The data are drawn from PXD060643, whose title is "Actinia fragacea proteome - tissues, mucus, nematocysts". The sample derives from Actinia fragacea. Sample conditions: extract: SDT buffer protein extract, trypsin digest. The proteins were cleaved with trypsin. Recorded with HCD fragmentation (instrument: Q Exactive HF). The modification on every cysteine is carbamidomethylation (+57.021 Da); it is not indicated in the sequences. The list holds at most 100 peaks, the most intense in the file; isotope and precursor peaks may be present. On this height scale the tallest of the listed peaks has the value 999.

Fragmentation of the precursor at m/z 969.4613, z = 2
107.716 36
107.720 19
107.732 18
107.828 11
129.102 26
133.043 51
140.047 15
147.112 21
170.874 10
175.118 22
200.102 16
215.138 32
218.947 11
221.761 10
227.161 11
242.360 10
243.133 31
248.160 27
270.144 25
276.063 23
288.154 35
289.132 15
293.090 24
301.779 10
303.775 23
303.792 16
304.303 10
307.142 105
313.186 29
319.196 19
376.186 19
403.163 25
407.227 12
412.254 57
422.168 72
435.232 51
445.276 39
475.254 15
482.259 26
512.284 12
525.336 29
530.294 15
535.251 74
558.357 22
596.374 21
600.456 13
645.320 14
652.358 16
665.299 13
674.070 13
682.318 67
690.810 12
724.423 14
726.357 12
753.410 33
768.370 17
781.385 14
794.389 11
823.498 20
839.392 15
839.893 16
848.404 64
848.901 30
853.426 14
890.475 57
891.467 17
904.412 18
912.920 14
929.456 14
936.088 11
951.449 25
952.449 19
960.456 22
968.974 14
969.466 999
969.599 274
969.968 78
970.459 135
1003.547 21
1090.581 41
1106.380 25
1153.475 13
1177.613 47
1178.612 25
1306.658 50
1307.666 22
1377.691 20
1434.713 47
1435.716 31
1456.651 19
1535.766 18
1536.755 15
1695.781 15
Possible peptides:
#1 IECTGAESSIHTGIYATK: firm
PTMs: only the fixed ones; Calculated mass: 1936.9200 Da; Precursor error: -6.2 ppm; Backbone bonds with an ion: 16 of 17; Protein match: Sorbitol dehydrogenase (LOC116290256, A0A6P8HKA1); Observed mass: 1936.908 Da
Marked peaks:
y1-H2O: 129.102
imm C(cam): 133.043
y1: 147.112
a2: 215.138
b2: 243.133
y2: 248.160
int SSI-H2O: 270.144
int SSI: 288.154
y3: 319.196
b3: 403.163
y4: 482.259
y12-NH3^2+: 645.320
y6: 652.358
y7: 753.410
y16-H2O^2+: 839.392
y16-H2O^2+ iso1: 839.893
y16^2+: 848.404
y16^2+ iso1: 848.901
y8: 890.475
y17-NH3^2+: 904.412
y17^2+: 912.920
precursor-H2O^2+: 960.456
precursor^2+: 969.466
precursor^2+ iso1: 969.968
y9: 1003.547
y10: 1090.581
y11: 1177.613
y11 iso1: 1178.612
y12: 1306.658
y12 iso1: 1307.666
y13: 1377.691
y14: 1434.713
y14 iso1: 1435.716
b14: 1456.651
y15: 1535.766
y16: 1695.781